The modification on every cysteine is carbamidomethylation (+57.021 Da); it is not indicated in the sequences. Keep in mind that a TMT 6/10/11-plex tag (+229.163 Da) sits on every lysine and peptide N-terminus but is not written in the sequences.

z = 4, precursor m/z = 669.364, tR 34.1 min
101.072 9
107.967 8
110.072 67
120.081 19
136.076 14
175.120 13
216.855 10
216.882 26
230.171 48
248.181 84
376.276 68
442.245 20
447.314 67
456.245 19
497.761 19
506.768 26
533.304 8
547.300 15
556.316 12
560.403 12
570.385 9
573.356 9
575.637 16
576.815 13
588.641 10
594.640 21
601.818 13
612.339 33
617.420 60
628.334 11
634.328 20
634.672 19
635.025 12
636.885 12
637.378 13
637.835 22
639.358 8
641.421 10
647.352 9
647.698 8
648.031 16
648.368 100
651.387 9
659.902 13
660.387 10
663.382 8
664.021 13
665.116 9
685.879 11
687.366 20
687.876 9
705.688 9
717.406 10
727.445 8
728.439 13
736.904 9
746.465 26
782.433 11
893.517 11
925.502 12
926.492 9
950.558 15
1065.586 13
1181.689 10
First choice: TGISEGHTVYVVHDGFEGLAK
Confidence: firm
Competing matches: none
Modified residues: only the fixed ones; Share of listed intensity explained: 50%; Backbone bonds with an ion: 15 of 20; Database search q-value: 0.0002; Measured neutral mass: 2673.427 Da
Peak assignments: Imm-H at 110.07, Imm-F at 120.08, Imm-Y at 136.08, whole tag at 230.17, y1+ at 376.28, y2+ at 447.31, b7++ at 456.25, b8-H2O++ at 497.76, b8++ at 506.77, b9-H2O++ at 547.30, y3+ at 560.40, b14+++ at 575.64, b15+++ at 594.64, y9++ at 601.82, y4+ at 617.42, b10++ at 637.84, precursor-NH3++++ at 665.12, b11++ at 687.37, b18+++ at 705.69, b5+ at 717.41, b12++ at 736.90, y5+ at 746.47, y12++ at 782.43, y6+ at 893.52, y7+ at 950.56, y8+ at 1065.59

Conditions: Sample origin: Rattus norvegicus. The sample: material: adenohypophysis; multiplexed conditions: negative control and GnRH (gonadorelin) treated. Cleaved with trypsin. Measured on Q Exactive HF (HCD).